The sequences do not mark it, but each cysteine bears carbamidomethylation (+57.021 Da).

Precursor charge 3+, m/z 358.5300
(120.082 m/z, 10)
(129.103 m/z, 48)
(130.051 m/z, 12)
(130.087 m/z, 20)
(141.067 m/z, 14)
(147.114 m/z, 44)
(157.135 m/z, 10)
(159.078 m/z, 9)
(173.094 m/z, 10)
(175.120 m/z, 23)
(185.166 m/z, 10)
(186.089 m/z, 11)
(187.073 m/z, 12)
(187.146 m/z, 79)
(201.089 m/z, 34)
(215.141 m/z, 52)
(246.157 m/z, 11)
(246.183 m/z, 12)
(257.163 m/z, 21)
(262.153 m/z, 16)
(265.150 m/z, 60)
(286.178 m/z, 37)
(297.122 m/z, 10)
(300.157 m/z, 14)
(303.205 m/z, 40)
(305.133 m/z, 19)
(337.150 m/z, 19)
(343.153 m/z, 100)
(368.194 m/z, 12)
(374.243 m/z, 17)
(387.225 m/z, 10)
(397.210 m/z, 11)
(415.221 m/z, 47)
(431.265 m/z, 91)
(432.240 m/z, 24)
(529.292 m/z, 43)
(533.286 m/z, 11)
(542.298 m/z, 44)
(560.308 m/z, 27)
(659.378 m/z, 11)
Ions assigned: {"y_1": 147.114, "y_2": 246.183, "y_3": 303.205, "y_4": 374.243, "y_5": 431.265, "y_6": 560.308, "y_7": 659.378, "b_2": 215.141, "b_3": 286.178, "b_4": 415.221, "y_1-H2O": 129.103, "y_1-NH3": 130.087, "y_6-H2O": 542.298, "b_4-H2O": 397.210, "a_2": 187.146, "a_4": 387.225, "EG-CO internal": 159.078, "AE-CO internal": 173.094, "GAG internal": 186.089, "EG internal": 187.073, "AE internal": 201.089, "AEV internal": 300.157}
Likeliest peptide: TIAEVEGAGVK 0.90
PTMs: none
Molecular formula: C46H80N12O17
Monoisotopic mass: 1072.5764 Da
Error: -7.7 ppm
Share of listed intensity explained: 61%
Cleavages seen: 9 of 10
From protein: Arrestin domain-containing protein 1 (ARRDC1, Q8N5I2)
Residues: 221-231
Taxon: Homo sapiens
Order not fixed by the main ion series: T1-I2

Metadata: In terms of species, the sample is from Homo sapiens. The digest was prepared with trypsin. The spectra were recorded with HCD fragmentation.